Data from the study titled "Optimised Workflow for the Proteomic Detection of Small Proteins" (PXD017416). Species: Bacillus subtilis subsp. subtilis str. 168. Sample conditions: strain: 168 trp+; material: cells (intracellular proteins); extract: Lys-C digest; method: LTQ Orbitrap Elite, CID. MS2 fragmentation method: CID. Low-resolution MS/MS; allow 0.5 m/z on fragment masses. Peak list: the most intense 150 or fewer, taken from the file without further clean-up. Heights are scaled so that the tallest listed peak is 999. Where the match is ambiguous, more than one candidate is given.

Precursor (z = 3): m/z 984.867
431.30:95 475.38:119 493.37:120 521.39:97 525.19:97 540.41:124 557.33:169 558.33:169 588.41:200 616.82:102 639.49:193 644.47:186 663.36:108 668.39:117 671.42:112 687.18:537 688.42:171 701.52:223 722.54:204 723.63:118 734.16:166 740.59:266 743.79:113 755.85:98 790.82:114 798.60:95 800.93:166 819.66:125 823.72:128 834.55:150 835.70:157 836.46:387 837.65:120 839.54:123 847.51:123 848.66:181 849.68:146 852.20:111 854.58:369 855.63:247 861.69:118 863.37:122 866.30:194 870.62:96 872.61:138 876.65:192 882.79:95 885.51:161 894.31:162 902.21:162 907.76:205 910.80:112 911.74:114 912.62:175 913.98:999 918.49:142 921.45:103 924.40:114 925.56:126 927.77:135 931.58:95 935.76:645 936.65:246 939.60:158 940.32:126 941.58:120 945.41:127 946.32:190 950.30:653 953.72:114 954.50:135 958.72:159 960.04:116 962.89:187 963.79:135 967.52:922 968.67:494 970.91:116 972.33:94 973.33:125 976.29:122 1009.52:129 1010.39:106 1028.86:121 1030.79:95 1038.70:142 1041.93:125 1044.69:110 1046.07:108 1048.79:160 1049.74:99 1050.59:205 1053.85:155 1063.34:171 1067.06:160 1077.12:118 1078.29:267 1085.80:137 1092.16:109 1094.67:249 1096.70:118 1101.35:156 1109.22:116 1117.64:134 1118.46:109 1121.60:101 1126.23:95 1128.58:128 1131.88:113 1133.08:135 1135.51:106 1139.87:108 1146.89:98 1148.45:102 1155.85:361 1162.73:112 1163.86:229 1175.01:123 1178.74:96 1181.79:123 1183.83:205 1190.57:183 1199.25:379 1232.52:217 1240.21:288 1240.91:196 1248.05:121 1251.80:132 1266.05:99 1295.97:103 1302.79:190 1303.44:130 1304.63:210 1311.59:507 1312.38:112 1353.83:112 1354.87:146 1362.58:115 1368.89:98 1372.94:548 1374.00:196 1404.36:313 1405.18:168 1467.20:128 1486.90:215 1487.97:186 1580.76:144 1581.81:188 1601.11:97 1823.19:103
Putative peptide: AIM(ox)PGASPIGSGQGILNPLNLSFIIEQAK
Estimated probability: 0.95
Also possible: none close
Modified residues: oxidation on M3
Chemical formula: C132H218N34O40S
Calculated monoisotopic mass: 2951.5790 Da
Matched intensity: 23%
Bond coverage: 15 of 28
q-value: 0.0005
From protein: Thiazole synthase (thiG, O31618)
Location: 150-178
Species: Bacillus subtilis
Measured neutral mass: 2951.579 Da
Cleavage: one end was not made by the enzyme
Fragment matches:
m/z 475.38: y4
m/z 557.33: b6
m/z 588.41: y5
m/z 644.47: b7
m/z 687.18: y12++
m/z 701.52: y6
m/z 734.16: b16++
m/z 836.46: b9-H2O
m/z 837.65: b9-H2O isotope
m/z 839.54: b18++
m/z 848.66: y7
m/z 854.58: b9
m/z 855.63: b9 isotope
m/z 935.76: y8
m/z 936.65: y8 isotope
m/z 1048.79: y9
m/z 1049.74: y9 isotope
m/z 1162.73: y10
m/z 1311.59: y26++
m/z 1353.83: b15
m/z 1354.87: y12-H2O
m/z 1372.94: y12
m/z 1374.00: y12 isotope
m/z 1486.90: y13
m/z 1487.97: y13 isotope